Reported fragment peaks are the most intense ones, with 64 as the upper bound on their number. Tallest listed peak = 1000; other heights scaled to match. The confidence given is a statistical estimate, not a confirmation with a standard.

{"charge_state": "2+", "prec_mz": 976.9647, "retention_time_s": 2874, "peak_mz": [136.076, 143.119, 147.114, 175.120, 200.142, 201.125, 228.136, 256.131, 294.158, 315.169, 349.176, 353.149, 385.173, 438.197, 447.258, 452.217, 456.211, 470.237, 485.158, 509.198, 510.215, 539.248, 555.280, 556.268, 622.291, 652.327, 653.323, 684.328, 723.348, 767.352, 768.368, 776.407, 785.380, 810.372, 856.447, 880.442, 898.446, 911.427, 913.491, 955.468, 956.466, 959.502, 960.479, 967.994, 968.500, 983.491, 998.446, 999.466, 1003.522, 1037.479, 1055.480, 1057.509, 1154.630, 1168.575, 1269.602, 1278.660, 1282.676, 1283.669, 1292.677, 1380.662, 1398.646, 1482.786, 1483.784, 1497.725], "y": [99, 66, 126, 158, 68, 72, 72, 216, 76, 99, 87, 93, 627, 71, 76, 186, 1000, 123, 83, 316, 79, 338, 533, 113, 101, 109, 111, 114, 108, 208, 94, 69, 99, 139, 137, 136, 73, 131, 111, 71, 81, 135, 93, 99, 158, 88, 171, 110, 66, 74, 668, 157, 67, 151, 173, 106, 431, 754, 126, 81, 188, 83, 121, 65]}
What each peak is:
| m/z | ion |
|---|---|
| 147.114 | y1 |
| 349.176 | y3 |
| 509.198 | y4 |
| 622.291 | y5 |
| 723.348 | y6 |
| 810.372 | y7 |
| 911.427 | y8 |
| 998.446 | y9 |
| 1055.480 | y10 |
| 1168.575 | y11 |
| 1269.602 | y12 |
| 1398.646 | y13 |
| 1497.725 | y14 |
| 256.131 | b2 |
| 385.173 | b3 |
| 456.211 | b4 |
| 555.280 | b5 |
| 684.328 | b6 |
| 785.380 | b7 |
| 898.446 | b8 |
| 955.468 | b9 |
| 1037.479 | y10-H2O |
| 1380.662 | y13-H2O |
| 438.197 | b4-H2O |
| 767.352 | b7-H2O |
| 880.442 | b8-H2O |
| 228.136 | a2 |
| 956.466 | b9 iso1 |
Ranking: {"[+27.9949]-NLEAVETLGSTSTIC[+57.0215]SDK": "90%"}
Modified residues: formylation on the N-terminus and carbamidomethylation on C15; Elemental formula: C79H133N21O34S; Calculated mass: 1951.9045 Da; Precursor mass error: +5.3 ppm; Matched intensity: 54%; Stretches of unproven order: N1-L2, S16-D17

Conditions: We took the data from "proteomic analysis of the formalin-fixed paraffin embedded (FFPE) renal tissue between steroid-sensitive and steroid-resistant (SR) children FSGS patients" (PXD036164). The analysed material came from Homo sapiens. Recorded for this sample: material: kidney biopsy, formalin-fixed paraffin-embedded; clinical group: focal segmental glomerulosclerosis (children). Enzyme: trypsin. Spectra were recorded on Q Exactive HF using HCD fragmentation.